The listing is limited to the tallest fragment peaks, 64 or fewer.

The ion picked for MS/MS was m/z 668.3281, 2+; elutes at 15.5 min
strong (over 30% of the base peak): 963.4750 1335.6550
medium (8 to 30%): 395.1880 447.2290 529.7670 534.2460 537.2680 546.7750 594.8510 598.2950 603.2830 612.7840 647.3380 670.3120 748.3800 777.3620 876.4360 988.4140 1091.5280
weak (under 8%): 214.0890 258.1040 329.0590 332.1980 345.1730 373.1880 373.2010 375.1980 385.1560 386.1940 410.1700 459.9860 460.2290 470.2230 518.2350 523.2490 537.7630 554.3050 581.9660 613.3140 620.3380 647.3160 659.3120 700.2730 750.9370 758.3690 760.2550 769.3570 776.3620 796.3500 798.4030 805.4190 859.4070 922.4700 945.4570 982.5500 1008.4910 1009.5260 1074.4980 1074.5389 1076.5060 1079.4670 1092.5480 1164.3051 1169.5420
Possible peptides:
1) IMQSQTLSDANK	very high
Modified residues: none | Mass error: -6.3 ppm | Neutral mass: 1334.642 Da | Stretches of unproven order: I1-M2, S8-D9, A10-K12
Fragment assignments: 332.20 y3, 373.19 b3, 460.23 b4, 534.25 y5, 537.27 y10-H2O 2+, 537.76 y10-NH3 2+, 603.28 y11-NH3 2+, 647.34 y6, 748.38 y7, 859.41 y8-NH3, 876.44 y8, 945.46 y9-H2O, 963.48 y9, 1074.50 y10-NH3, 1091.53 y10, 1335.66 parent

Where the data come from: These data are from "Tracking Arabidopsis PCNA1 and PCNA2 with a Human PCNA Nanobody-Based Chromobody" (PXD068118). The origin of the sample is Arabidopsis thaliana. Protein cleavage by trypsin. Data acquired on timsTOF Pro 2.